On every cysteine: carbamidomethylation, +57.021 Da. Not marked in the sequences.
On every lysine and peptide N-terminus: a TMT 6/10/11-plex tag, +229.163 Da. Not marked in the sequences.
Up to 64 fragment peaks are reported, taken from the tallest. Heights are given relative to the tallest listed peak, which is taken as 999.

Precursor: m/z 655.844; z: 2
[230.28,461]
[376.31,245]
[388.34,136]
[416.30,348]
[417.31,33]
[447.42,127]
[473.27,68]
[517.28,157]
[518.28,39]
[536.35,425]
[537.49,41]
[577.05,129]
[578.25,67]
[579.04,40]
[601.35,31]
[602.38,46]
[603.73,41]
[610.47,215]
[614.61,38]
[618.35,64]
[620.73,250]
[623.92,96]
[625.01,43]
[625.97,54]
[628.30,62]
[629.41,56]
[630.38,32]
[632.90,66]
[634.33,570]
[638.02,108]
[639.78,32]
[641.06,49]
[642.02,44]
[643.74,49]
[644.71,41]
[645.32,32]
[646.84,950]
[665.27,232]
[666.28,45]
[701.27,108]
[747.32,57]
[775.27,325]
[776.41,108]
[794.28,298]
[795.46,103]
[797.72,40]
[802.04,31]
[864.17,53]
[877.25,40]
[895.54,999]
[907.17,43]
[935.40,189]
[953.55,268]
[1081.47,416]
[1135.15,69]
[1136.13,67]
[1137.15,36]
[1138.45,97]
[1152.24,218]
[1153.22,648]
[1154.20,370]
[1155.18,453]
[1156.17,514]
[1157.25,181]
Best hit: WDDM(ox)AAK, 95%
PTMs: oxidation on M4 | Molecular formula: C52[13C]8H93N11[15N]2O17S | Bond coverage: 4 of 6 | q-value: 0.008 | Species: Homo sapiens | Order not shown by the fragments: M4-A5
Fragment assignments:
  376.31 y1+
  388.34 a1+
  416.30 b1+
  417.31 b1+ M+1
  447.42 y2+
  618.35 a3+
  628.30 b3-H2O+
  646.84 parent-H2O++
  665.27 y4+
  666.28 y4+ M+1
  775.27 b4-H2O+
  776.41 b4-H2O+ M+1
  895.54 y6+
  935.40 b6+

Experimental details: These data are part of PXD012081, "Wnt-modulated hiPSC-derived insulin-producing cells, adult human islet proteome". The material is from Homo sapiens. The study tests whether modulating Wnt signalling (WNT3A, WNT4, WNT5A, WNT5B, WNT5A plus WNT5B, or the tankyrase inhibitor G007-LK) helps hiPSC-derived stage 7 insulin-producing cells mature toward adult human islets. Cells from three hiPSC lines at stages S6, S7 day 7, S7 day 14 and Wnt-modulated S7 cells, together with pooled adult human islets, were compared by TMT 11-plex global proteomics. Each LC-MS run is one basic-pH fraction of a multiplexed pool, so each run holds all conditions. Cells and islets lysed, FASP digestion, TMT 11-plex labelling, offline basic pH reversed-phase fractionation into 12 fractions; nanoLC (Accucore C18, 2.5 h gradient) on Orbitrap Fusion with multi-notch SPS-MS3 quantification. Recorded for this sample: run type: fraction series; material: hiPSC-derived pancreatic endocrine cells and adult pancreatic islets (mixed in TMT pool); extract: basic pH reversed-phase peptide fraction. For digestion, trypsin was used. MS instrument: Orbitrap Fusion | fragmentation: CID. Low-resolution MS/MS; allow 0.5 m/z on fragment masses.